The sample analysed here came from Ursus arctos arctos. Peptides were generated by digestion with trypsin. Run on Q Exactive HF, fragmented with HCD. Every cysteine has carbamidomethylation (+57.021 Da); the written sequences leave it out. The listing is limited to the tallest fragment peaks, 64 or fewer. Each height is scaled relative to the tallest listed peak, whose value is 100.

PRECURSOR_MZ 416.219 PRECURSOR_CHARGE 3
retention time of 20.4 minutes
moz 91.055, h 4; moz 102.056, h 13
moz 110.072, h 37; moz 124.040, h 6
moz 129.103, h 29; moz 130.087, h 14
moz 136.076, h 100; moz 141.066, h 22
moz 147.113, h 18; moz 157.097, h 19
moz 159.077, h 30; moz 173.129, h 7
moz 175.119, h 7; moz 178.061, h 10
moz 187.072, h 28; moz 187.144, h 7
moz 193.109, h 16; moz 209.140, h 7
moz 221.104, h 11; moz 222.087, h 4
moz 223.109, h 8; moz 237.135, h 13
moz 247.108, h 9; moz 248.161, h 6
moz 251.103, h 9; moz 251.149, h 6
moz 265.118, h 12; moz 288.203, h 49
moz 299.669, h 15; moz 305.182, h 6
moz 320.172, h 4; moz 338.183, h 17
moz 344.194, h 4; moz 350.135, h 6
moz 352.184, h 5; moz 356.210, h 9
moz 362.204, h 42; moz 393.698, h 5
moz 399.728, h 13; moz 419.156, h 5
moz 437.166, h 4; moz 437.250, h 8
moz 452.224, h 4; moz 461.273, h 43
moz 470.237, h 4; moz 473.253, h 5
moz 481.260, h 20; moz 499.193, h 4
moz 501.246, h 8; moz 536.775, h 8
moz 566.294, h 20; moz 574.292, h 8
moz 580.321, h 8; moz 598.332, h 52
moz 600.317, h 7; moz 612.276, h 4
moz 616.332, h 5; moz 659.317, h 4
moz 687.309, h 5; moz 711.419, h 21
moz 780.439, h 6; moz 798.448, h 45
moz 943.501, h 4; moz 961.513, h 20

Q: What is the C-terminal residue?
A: Lysine, symbol K.

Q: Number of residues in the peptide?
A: 12 residues in total.

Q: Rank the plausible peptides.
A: VGEYSLHVGGTK (confidence 99%)

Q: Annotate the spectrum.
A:
mz,ion
102.056,E immonium
110.072,H immonium
129.103,a2
130.087,y1-NH3
136.076,Y immonium
141.066,int GT-H2O
147.113,y1
157.097,b2
159.077,int GT
187.072,int GE
209.140,int HV-CO
223.109,int YS-CO
237.135,int HV
248.161,y2
251.103,int YS
251.149,int LH
299.669,y6 2+
305.182,y3
320.172,int SLH-H2O
338.183,int SLH
344.194,y4-H2O
350.135,int GEY
356.210,y7 2+
362.204,y4
399.728,y8 2+
437.166,int GEYS
437.250,int SLHV
461.273,y5
481.260,y9 2+
501.246,int YSLH
536.775,y10-H2O 2+
574.292,y11 2+
580.321,y6-H2O
598.332,y6
711.419,y7
780.439,y8-H2O
798.448,y8
943.501,y9-H2O
961.513,y9

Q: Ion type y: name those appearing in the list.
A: y1, y2, y3, y4, y5, y6, y7, y8, y9 and y11.

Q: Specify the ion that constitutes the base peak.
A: The m/z 136.076 peak is Y immonium, meaning the immonium ion of tyrosine.

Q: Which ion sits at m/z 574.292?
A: The ion y11 2+ gives the peak at m/z 574.292; it corresponds to the last 11 residues (GEYSLHVGGTK), charge 2+.